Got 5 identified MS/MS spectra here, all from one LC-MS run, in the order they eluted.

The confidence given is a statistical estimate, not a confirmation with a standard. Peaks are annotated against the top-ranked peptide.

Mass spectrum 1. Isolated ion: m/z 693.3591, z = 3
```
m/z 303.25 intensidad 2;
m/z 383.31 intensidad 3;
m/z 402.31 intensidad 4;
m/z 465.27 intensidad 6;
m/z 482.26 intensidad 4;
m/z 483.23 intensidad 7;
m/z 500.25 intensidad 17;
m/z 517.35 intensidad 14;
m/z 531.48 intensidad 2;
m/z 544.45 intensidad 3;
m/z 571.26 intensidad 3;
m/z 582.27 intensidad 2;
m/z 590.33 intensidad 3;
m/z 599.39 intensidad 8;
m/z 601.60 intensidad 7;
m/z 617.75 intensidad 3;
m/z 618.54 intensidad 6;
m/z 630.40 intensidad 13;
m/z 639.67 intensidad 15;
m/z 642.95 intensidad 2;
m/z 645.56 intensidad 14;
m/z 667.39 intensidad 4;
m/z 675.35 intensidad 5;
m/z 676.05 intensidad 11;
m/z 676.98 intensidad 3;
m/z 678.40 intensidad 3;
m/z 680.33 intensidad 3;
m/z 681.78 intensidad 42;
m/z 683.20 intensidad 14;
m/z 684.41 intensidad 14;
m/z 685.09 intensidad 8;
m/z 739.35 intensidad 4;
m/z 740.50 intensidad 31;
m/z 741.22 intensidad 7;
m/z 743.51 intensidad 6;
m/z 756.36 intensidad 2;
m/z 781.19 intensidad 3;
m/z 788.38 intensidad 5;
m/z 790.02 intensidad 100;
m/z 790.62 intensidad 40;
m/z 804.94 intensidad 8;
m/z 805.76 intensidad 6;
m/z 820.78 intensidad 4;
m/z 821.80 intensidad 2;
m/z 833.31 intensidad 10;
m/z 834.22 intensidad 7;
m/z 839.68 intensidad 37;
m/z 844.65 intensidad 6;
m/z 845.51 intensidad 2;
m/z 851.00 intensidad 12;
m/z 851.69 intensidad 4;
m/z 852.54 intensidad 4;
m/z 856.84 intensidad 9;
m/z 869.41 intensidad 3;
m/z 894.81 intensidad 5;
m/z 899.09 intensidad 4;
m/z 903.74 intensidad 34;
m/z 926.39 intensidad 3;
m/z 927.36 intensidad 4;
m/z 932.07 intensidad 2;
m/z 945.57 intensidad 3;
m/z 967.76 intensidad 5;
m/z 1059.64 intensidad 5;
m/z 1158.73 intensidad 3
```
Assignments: {"y4": 402.31, "b5-H2O": 482.26, "b5-NH3": 483.23, "b5": 500.25, "y5": 531.48, "y10 2+": 544.45, "b6-NH3": 582.27, "b6": 599.39, "y17-H2O 3+ or y17-NH3 3+": 639.67, "y17 3+": 645.56, "b12 2+": 667.39, "y12 2+": 683.20, "y13 2+": 740.50, "y14 2+": 790.02, "y15 2+": 839.68, "y16 2+": 903.74}
Best hit: GSQQVVDYNGERTLEALAK [99%]

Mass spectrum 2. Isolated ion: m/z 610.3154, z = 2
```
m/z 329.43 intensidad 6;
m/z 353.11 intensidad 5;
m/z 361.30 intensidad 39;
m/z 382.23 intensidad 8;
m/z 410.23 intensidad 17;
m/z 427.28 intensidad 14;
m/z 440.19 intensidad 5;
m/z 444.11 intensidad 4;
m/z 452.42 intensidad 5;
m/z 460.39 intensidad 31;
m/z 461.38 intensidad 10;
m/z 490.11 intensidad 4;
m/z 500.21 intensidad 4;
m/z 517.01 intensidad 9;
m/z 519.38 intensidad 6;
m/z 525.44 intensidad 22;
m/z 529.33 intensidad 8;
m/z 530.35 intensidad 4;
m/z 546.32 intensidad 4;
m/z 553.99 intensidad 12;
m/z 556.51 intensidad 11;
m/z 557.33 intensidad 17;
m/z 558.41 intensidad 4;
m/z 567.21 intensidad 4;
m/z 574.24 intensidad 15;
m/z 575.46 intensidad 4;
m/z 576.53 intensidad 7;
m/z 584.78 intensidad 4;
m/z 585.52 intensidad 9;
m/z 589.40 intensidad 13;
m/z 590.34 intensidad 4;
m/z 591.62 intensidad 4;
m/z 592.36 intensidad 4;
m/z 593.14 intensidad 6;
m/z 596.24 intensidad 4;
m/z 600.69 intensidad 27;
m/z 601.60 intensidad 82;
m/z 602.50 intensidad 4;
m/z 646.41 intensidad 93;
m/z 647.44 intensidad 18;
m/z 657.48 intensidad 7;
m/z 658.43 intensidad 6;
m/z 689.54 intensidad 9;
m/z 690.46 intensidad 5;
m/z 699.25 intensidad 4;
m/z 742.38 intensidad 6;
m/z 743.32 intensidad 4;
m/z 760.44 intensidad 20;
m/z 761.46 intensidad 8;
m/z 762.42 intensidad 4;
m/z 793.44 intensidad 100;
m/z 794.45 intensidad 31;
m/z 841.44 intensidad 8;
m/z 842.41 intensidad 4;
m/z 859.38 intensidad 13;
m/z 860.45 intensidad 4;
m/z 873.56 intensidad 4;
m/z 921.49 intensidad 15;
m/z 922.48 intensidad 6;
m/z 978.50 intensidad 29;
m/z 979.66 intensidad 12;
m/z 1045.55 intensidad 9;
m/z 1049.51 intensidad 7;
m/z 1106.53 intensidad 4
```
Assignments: {"y2": 361.30, "b5-NH3": 410.23, "b5": 427.28, "y3": 460.39, "y9 2+": 525.44, "a6": 546.32, "y10 2+": 553.99, "b6-NH3": 557.33, "b6-NH3 13C": 558.41, "b6": 574.24, "y4": 589.40, "y4 13C": 590.34, "precursor-H2O 2+": 601.60, "y5": 646.41, "y5 13C": 647.44, "b8-H2O": 742.38, "b8": 760.44, "b8 13C": 761.46, "y6": 793.44, "y6 13C": 794.45, "b9-H2O": 841.44, "b9": 859.38, "b9 13C": 860.45, "y7": 921.49, "y7 13C": 922.48, "y8": 978.50, "y8 13C": 979.66, "b10": 1045.55, "y9": 1049.51, "y10": 1106.53}
Best hit: LGAGQFGEVWR [99%]

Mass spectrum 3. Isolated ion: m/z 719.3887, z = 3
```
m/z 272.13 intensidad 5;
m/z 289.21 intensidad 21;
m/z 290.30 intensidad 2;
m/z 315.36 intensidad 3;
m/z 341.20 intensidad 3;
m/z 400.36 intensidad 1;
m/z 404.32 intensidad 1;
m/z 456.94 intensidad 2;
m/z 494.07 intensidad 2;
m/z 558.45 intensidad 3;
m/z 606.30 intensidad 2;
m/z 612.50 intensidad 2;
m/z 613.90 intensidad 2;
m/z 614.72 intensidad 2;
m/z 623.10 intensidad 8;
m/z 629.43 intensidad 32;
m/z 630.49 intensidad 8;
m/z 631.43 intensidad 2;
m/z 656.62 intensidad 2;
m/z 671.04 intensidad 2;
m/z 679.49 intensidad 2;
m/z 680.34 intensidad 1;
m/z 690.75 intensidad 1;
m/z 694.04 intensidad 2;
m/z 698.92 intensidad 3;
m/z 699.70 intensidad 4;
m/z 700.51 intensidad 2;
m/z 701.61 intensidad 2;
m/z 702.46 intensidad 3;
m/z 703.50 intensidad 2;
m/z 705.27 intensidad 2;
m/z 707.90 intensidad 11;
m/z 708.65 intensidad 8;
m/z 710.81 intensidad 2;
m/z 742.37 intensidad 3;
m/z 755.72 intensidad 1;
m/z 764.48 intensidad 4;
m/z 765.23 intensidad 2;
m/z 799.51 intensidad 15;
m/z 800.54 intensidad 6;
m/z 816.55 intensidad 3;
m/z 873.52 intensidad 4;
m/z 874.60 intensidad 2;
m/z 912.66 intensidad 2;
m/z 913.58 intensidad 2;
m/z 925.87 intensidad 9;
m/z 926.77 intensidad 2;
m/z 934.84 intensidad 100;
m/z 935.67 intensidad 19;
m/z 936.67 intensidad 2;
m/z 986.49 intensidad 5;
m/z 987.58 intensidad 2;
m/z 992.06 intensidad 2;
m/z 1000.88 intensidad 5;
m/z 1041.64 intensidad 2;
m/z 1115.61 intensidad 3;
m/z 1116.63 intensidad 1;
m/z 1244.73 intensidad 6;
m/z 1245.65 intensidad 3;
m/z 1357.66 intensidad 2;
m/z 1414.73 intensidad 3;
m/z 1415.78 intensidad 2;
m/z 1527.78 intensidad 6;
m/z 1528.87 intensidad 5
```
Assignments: {"y2-NH3": 272.13, "y2": 289.21, "y5 2+": 315.36, "y8 2+": 456.94, "b9 2+": 494.07, "b10 2+": 558.45, "b11 2+": 623.10, "y5": 629.43, "y5 13C": 630.49, "b12 2+": 679.49, "b13-H2O 2+": 698.92, "b13 2+": 707.90, "y6": 742.37, "b14 2+": 764.48, "y7": 799.51, "y7 13C": 800.54, "b7": 816.55, "b8": 873.52, "b8 13C": 874.60, "b17-H2O 2+": 925.87, "b17 2+": 934.84, "b9": 986.49, "b9 13C": 987.58, "y18 2+": 1000.88, "y9": 1041.64, "b10": 1115.61, "b10 13C": 1116.63, "b11": 1244.73, "b11 13C": 1245.65, "b13": 1414.73, "b13 13C": 1415.78, "b14": 1527.78, "b14 13C": 1528.87}
Best hit: RPFTSNIGLEELGIPKDNR [99%]

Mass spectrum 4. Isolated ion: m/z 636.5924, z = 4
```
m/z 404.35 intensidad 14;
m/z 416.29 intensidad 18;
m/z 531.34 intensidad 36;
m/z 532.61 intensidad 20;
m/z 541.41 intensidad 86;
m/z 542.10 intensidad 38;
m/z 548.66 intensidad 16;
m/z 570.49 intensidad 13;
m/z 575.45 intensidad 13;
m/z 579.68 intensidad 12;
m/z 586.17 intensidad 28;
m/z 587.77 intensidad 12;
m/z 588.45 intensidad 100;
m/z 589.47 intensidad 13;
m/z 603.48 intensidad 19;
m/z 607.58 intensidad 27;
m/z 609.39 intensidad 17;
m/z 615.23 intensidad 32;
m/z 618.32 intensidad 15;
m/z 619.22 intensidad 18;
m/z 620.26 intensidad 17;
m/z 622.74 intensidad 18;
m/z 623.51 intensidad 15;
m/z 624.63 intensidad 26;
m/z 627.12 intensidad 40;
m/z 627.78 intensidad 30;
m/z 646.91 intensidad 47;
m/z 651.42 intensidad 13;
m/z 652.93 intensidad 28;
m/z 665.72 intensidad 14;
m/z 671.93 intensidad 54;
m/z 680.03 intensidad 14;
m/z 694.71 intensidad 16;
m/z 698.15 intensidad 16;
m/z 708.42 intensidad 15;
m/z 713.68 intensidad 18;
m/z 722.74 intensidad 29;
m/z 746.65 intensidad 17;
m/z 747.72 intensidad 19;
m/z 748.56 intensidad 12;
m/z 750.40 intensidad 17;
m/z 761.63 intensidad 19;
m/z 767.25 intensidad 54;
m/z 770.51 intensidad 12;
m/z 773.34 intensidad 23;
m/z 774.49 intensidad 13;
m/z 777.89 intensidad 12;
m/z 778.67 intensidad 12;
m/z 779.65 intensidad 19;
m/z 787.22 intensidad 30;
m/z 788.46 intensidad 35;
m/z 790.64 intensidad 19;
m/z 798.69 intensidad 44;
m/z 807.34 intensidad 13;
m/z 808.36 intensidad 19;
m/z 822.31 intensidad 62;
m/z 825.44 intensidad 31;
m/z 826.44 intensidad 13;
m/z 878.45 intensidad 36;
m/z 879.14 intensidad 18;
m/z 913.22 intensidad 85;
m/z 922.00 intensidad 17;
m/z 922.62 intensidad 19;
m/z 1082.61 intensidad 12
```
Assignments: {"y4": 416.29, "y5": 531.34, "y6": 588.45, "y6 13C": 589.47, "y12 2+": 607.58, "b12 2+": 615.23, "b14 2+": 694.71, "y14 2+": 722.74, "y15 2+": 787.22, "y8": 788.46, "b16 2+": 822.31, "b17 2+": 878.45, "b18-H2O 2+": 913.22, "b18 2+": 922.00, "b11-H2O": 1082.61}
Best hit: ILGASSQSNLEETGRVLSIGDGIAR [90%]

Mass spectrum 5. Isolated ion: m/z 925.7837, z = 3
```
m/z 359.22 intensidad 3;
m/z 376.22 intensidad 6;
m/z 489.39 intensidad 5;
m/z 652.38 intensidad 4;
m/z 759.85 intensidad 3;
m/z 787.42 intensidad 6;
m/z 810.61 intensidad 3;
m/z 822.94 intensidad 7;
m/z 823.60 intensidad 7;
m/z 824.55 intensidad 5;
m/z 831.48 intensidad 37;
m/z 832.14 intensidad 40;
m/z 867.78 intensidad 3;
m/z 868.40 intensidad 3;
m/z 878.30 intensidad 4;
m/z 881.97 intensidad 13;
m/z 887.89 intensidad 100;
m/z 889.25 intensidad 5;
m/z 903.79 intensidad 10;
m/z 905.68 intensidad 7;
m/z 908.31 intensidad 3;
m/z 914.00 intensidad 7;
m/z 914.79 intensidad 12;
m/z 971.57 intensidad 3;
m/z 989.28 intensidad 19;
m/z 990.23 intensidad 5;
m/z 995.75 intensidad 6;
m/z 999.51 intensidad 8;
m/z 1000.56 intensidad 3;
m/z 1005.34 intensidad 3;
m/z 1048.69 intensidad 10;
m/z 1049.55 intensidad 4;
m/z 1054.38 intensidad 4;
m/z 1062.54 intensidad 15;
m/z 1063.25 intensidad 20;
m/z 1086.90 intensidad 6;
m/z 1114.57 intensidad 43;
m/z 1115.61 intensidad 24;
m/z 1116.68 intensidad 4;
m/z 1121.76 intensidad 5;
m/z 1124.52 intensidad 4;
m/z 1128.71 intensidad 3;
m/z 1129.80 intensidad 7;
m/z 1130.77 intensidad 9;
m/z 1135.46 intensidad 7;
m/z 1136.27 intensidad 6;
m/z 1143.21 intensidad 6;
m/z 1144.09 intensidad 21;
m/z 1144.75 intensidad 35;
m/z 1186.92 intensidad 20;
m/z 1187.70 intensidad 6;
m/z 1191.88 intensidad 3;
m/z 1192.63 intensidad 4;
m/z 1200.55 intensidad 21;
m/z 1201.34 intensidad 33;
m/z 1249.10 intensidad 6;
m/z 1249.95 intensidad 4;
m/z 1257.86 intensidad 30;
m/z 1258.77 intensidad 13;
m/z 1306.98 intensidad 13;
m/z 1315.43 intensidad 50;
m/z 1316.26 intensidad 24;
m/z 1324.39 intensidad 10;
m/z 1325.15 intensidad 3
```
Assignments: {"y3-NH3": 359.22, "y3": 376.22, "y4": 489.39, "y5": 652.38, "b13 2+": 759.85, "b7": 787.42, "y14 2+": 831.48, "y23 3+": 887.89, "b16 2+": 903.79, "b18 2+": 989.28, "b9": 999.51, "b9 13C": 1000.56, "b19 2+": 1062.54, "b10": 1114.57, "b10 13C": 1115.61, "y10": 1128.71, "b20 2+": 1144.09, "b21 2+": 1200.55, "b22 2+": 1257.86, "b23 2+": 1315.43}
Best hit: DSVAREELVDTFRESAGNFYINDK [99%]

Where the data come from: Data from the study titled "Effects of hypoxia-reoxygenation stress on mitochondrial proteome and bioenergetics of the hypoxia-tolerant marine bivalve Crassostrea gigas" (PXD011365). The sample is from Magallana gigas. Sample details: material: gill mitochondria. Digestion was done with trypsin. Peptide fragmentation: CID. Fragment m/z values are accurate only to about 0.5.